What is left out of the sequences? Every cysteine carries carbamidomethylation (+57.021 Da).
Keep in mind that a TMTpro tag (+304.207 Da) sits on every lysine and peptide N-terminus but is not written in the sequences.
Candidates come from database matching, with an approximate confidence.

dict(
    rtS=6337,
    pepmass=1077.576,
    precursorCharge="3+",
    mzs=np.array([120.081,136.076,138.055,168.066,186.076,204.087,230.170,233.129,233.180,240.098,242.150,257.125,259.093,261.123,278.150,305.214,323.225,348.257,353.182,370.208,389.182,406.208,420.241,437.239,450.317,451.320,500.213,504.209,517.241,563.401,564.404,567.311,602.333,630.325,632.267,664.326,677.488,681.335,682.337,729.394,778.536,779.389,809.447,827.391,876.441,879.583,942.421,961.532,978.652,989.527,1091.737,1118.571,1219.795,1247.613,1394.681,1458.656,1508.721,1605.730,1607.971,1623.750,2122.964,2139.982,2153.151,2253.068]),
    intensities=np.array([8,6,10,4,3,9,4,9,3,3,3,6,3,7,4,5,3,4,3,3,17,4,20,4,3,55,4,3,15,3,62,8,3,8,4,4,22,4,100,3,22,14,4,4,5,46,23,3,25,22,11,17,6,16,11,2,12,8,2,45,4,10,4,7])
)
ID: N[Deamidated]FDPPIEEFNDPYQQLVTTLIK, probability 0.99
Modifications: deamidation on N1
Calculated monoisotopic mass: 3229.7044 Da
Backbone bonds with an ion: 19 of 21
Protein's organism: Rattus norvegicus
Order not fixed by the main ion series: P12-Q14
Fragment matches:
120.081  F immonium
136.076  Y immonium
233.129  internal-PY-CO
242.150  internal-QL
257.125  internal-QQ
259.093  internal-EE
261.123  internal-PY
305.214  whole tag
370.208  internal-QQL
389.182  internal-PYQ
420.241  b1
437.239  internal-PPIE
451.320  y1
504.209  internal-DPYQ
517.241  internal-PYQQ
564.404  y2
567.311  b2
630.325  internal-PYQQL
664.326  b3-H2O
677.488  y3
682.337  b3
729.394  internal-PYQQLV
778.536  y4
779.389  b4
876.441  b5
879.583  y5
961.532  a6
978.652  y6
989.527  b6
1091.737  y7
1118.571  b7
1219.795  y8
1247.613  b8
1394.681  b9
1508.721  b10
1605.730  b11-H2O
1607.971  y11
1623.750  b11
2122.964  b15-NH3
2139.982  b15
2253.068  b16

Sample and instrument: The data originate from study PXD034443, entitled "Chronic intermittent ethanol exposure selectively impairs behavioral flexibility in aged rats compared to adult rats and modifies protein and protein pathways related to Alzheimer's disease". Sample source (organism): Rattus norvegicus. The sample: material: hippocampus; time: aged (70 weeks old at start); tmt mix: ethanol gavage and water gavage rats; fraction: 1. Enzyme used for proteolysis: trypsin. Note that the instrument was Q Exactive HF.